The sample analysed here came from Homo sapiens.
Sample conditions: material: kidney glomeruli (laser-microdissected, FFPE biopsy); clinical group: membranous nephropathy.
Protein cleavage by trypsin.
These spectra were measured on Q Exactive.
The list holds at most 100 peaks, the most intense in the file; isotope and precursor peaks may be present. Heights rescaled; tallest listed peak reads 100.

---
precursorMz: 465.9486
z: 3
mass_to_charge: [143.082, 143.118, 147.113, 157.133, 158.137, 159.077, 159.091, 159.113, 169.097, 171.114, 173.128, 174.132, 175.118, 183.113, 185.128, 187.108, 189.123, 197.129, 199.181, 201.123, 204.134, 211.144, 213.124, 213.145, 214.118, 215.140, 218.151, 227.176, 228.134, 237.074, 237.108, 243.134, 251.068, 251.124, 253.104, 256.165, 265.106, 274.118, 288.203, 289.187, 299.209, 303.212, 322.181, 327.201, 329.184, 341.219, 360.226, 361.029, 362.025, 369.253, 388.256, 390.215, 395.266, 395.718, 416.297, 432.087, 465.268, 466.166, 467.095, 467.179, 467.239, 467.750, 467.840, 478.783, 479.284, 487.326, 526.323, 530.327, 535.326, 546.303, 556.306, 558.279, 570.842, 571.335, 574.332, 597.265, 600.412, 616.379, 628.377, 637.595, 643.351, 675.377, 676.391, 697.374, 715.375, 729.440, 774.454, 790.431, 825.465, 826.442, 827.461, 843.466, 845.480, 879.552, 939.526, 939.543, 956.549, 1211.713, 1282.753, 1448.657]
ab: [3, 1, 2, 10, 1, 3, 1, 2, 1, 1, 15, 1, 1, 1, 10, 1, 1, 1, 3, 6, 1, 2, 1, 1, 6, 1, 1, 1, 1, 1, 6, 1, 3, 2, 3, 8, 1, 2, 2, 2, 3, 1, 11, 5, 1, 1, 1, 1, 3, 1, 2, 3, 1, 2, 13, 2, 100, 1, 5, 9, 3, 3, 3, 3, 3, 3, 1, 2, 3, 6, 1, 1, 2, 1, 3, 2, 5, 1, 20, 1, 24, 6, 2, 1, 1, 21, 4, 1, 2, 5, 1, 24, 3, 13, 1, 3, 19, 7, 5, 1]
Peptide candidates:
  IAAAILNTPDLRK: 99%
Mods: none | Calculated monoisotopic mass: 1394.8245 Da | Explained intensity: 32% | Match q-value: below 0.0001 | Protein match: Aspartate aminotransferase, mitochondrial (GOT2, P00505) | Species: Homo sapiens | Precursor neutral mass: 1394.824 Da
Explained peaks: 147.11 y1 +K, 303.21 y2 +R, 416.30 y3 +L, 628.38 y5 +PD, 843.47 y7 +NT, 956.55 y8 +L, 478.78 y8++, 535.33 y9++ +I, 570.84 y10++ +A, 1211.71 y11 +A, 1282.75 y12 +A, 185.13 b2 +IA, 256.17 b3 +A, 327.20 b4 +A, 825.47 y7-H2O, 826.44 y7-NH3, 939.53 y8-NH3, 526.32 y9-H2O++, 157.13 a2, 299.21 a4, 214.12 internal AAA, 329.18 internal LNT, 341.22 internal ILN, 158.14 a2 M+1, 479.28 y8++ M+1